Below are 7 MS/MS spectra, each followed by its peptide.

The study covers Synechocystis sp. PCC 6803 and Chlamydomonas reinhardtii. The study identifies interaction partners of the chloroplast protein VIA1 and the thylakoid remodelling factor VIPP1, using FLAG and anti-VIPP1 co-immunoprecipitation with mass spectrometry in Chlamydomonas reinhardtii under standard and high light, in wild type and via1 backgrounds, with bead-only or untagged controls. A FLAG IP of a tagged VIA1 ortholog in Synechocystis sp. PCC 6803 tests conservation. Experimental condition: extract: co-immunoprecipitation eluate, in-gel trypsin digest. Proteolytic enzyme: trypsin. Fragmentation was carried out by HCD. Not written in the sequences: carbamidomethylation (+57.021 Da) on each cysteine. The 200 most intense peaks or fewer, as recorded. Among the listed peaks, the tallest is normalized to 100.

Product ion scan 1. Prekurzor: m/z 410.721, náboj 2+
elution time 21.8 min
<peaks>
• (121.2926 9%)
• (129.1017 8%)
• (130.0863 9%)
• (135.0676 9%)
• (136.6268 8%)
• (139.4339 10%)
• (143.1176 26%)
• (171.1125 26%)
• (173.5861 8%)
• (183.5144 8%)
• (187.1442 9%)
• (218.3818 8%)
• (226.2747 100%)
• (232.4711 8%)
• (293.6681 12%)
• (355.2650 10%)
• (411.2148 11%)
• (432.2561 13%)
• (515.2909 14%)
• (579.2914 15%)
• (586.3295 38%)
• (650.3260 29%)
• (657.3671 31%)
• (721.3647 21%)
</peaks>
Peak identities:
- 432.2561: y4
- 579.2914: y5
- 650.3260: y6
- 721.3647: y7
- 171.1125: b2
- 515.2909: y5-CH4SO
- 586.3295: y6-CH4SO
- 657.3671: y7-CH4SO
- 143.1176: a2
Leading candidate: VAAM(ox)SVAR (high, 99%)
Molecular formula: C33H61N11O11S | Matched intensity: 48% | Protein match: RNA helicase (CHLRE_03g182950v5, A0A2K3DXU4) | Location: 105-112 | Order not shown by the fragments: S5-R8

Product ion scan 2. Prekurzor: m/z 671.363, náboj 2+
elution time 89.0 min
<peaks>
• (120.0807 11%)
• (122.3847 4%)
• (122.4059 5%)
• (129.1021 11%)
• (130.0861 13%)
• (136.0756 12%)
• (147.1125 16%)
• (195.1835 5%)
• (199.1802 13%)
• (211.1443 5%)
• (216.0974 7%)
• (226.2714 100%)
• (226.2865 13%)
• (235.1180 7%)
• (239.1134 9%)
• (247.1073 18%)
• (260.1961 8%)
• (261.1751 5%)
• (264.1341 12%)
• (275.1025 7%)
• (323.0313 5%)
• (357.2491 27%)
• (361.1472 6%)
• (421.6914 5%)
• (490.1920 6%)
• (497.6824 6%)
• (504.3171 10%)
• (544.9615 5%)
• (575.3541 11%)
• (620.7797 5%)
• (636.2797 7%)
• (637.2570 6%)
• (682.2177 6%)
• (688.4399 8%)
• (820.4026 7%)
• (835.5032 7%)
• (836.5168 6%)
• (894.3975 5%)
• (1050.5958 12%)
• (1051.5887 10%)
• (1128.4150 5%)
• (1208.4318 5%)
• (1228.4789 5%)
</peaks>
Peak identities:
- 147.1125: y1
- 260.1961: y2
- 357.2491: y3
- 504.3171: y4
- 575.3541: y5
- 688.4399: y6
- 835.5032: y7
- 1050.5958: y9
- 129.1021: y1-H2O
- 130.0861: y1-NH3
- 275.1025: b2-NH3
- 361.1472: b3-H2O
- 490.1920: b4-NH3
- 636.2797: b5-H2O
- 637.2570: b5-NH3
- 820.4026: b7-H2O
- 264.1341: a2
- 211.1443: internal-PI
- 216.0974: internal-SQ
- 120.0807: immonium F
- 136.0756: immonium Y
Leading candidate: QYSQFIAFPIK (high, 99%)
Molecular formula: C66H96N14O16 | Matched intensity: 46% | Protein match: Heat shock protein 90C (HSP90C, Q66T67) | Location: 274-284 | Order not shown by the fragments: Q1-Y2, S3-Q4

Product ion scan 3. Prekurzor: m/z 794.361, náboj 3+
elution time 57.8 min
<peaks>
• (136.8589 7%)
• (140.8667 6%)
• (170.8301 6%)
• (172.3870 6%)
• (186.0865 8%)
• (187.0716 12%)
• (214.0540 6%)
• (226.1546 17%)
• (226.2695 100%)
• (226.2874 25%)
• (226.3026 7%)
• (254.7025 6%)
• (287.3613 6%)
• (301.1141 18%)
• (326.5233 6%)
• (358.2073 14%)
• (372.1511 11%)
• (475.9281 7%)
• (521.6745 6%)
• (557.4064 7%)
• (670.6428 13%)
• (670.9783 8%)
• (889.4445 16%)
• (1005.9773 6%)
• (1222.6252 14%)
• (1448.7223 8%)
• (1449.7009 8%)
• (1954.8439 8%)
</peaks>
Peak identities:
- 358.2073: y3
- 889.4445: y8
- 1222.6252: y11
- 1448.7223: y13
- 187.0716: b2
- 301.1141: b3
- 372.1511: b4
Leading candidate: DANAPTM(ox)ESPEPVHPSFEAPKN (fairly high, 90%)
Molecular formula: C102H153N27O37S | Matched intensity: 26% | Order not shown by the fragments: D1-A2, P5-S9, P10-E11, P12-H14, P15-A19, P20-N22

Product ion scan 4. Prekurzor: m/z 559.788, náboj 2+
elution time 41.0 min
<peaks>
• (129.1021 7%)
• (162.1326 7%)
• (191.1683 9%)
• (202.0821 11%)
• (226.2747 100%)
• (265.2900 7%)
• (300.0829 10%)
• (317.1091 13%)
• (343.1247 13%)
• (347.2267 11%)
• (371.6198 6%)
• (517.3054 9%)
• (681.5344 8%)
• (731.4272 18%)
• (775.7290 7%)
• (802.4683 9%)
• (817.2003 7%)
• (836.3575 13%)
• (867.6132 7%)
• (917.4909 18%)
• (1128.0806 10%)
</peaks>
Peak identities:
- 347.2267: y3
- 731.4272: y7
- 802.4683: y8
- 917.4909: y9
- 202.0821: b2
- 317.1091: b3
- 129.1021: y1-H2O
- 300.0829: b3-NH3
Leading candidate: SNDAGDLVVTK (fairly high, 90%)
Molecular formula: C46H79N13O19 | Matched intensity: 33% | Protein match: Uncharacterized protein (CHLRE_11g481500v5, A0A2K3D8R8) | Location: 182-192 | Order not shown by the fragments: S1-N2, G5-V8, V9-K11

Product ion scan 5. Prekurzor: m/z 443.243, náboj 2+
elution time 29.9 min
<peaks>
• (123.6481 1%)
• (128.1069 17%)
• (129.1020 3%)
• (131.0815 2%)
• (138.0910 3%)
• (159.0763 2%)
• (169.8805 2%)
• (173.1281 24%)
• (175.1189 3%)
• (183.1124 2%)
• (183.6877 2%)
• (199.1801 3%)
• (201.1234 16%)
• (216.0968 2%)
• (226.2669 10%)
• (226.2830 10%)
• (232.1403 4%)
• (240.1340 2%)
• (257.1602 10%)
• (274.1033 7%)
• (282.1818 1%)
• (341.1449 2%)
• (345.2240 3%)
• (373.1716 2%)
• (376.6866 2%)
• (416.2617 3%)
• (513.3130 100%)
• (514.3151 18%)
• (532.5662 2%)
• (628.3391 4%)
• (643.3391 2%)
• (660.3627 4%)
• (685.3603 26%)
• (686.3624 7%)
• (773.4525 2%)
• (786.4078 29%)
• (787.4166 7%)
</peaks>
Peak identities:
- 175.1189: y1
- 232.1403: y2
- 345.2240: y3
- 416.2617: y4
- 513.3130: y5
- 257.1602: y5++
- 628.3391: y6
- 685.3603: y7
- 786.4078: y8
- 201.1234: b2
- 373.1716: b4
- 183.1124: b2-H2O
- 240.1340: b3-H2O
- 173.1281: a2
- 131.0815: internal-TG-CO
- 159.0763: internal-TG
- 274.1033: internal-TGD
- 282.1818: internal-PAI
- 341.1449: internal-GDPA
- 514.3151: y5 isotope
- 686.3624: y7 isotope
- 787.4166: y8 isotope
Leading candidate: VTGDPAIGR (high, 99%)
Molecular formula: C37H64N12O13 | Matched intensity: 82% | Protein match: Eukaryotic translation initiation factor 3 subunit F (CHLRE_16g654500v5, A0A2K3CT30) | Location: 227-235 | Order not shown by the fragments: none

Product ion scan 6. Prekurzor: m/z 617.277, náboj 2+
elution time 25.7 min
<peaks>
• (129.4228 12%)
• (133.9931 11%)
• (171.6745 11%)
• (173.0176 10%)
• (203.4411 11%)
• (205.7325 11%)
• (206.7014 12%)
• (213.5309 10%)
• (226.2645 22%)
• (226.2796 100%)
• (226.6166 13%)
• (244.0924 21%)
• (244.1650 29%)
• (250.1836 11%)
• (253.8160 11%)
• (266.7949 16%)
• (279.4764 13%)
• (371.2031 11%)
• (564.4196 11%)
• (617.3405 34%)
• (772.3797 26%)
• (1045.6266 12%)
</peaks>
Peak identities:
- 244.1650: y2
- 772.3797: y7
- 244.0924: b3
Leading candidate: AGDAM(ox)DVDAQPK (fairly high, 90%)
Molecular formula: C49H80N14O21S | Matched intensity: 18% | Protein match: Signal recognition particle subunit SRP72 (CHLRE_03g182500v5, A8JH66) | Location: 636-647 | Order not shown by the fragments: A1-D3, A4-M5, D6-Q10, P11-K12

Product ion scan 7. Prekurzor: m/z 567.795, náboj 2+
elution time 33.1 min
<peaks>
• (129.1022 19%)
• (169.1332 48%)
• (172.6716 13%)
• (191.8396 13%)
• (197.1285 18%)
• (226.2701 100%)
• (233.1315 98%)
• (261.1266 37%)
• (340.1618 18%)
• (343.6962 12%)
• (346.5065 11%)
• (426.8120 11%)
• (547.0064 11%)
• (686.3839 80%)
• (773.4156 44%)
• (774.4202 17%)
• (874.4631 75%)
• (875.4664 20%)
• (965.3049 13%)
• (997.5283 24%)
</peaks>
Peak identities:
- 686.3839: y6
- 343.6962: y6++
- 773.4156: y7
- 874.4631: y8
- 261.1266: b2
- 129.1022: y1-H2O
- 197.1285: b2-CH4SO
- 233.1315: a2
- 340.1618: internal-PNQ
- 774.4202: y7 isotope
- 875.4664: y8 isotope
Leading candidate: M(ox)LTSPNQSLK (fairly high, 90%)
Molecular formula: C47H83N13O17S | Matched intensity: 64% | Protein match: DNA-directed RNA polymerase subunit alpha (rpoA, Q8HUH2) | Location: 237-246 | Order not shown by the fragments: M1-L2, P5-K10